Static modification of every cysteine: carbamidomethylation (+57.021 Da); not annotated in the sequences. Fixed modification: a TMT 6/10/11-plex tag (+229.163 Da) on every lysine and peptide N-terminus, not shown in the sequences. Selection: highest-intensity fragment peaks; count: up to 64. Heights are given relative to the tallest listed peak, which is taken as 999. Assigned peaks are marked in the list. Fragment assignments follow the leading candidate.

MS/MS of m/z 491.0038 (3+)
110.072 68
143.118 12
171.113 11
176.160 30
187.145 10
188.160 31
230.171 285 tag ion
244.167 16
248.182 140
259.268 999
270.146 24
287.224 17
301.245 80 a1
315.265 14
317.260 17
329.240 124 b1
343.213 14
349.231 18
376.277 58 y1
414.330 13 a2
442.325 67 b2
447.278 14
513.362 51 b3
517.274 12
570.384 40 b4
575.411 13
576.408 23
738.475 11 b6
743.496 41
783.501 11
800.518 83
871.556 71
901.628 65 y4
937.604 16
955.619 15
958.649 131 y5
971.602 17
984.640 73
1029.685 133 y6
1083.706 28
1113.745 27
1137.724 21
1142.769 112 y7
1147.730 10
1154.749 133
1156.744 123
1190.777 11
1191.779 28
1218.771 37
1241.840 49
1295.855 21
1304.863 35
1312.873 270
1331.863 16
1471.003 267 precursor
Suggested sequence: VIAGPAKK
Match confidence: 99%
Formula: C60[13C]12H126N13[15N]3O15
Calculated mass: 1469.9902 Da
Mass error: -0.4 ppm
Backbone bonds with an ion: 6 of 7
Source protein: ATP-dependent zinc metalloprotease FtsH (ftsH, P37476)
Residues: 401-408

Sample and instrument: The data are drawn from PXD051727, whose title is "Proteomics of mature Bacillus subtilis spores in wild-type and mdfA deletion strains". Sample species: Bacillus subtilis PY79. The sample: strain: PY79; material: mature spores; extract: high pH reversed-phase peptide fraction; fraction: 8. The proteins had been digested by trypsin. The data come from Orbitrap Fusion.